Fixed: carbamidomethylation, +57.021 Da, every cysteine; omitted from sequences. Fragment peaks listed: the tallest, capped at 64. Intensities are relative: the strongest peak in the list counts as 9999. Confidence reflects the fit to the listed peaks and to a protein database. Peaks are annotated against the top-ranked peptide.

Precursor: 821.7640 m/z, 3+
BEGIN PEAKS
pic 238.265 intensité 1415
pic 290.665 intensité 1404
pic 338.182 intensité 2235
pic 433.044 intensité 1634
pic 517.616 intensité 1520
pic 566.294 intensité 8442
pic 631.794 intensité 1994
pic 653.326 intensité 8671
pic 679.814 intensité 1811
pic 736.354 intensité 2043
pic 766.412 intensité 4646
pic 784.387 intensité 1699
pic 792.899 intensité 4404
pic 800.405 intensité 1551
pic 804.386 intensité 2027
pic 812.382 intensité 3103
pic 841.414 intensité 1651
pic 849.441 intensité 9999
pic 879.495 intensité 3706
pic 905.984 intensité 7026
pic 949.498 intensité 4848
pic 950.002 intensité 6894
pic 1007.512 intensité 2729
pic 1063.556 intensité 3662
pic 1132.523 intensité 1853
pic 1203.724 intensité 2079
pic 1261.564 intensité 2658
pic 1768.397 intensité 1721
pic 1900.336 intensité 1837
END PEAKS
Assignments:
653.326 → y5
566.294 → y4
766.412 → y6
879.495 → y7
1261.564 → b11
338.182 → y2
1132.523 → b10
841.414 → b8
Best match: QALEVDNAYQEPLLILSDLYR - fairly high
Chemical formula: C111H175N27O36; Error: +0.4 ppm; Share of listed intensity explained: 34%; Cleavages seen: 8 of 20; Measured neutral mass: 2462.270 Da; Order taken from the database: Q1-A8, Y9-Q10, P12-L14, D18-L19, Y20-R21

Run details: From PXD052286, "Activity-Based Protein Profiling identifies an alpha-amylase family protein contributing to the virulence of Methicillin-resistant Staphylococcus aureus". The sample analysed here came from Staphylococcus aureus. Activity-based protein profiling was used to find active retaining glycosidases in methicillin-resistant Staphylococcus aureus as possible drug targets. Live USA300 JE2 cells were labelled with a cocktail of three biotinylated glycosidase probes or with DMSO vehicle, in three biological replicates, and the probe-bound proteins were enriched on streptavidin and identified by LC-MS/MS. Candidate enzymes were then tested by CRISPRi silencing for growth, biofilm formation and virulence. Sample details: strain: USA300 JE2; material: cells; medium: tryptic soy agar with 100 mM MgCl2; time: 24 h growth; extract: streptavidin enrichment of probe-labelled proteins. Peptides were produced with trypsin as the protease. Instrument and fragmentation method: LTQ Orbitrap, CID.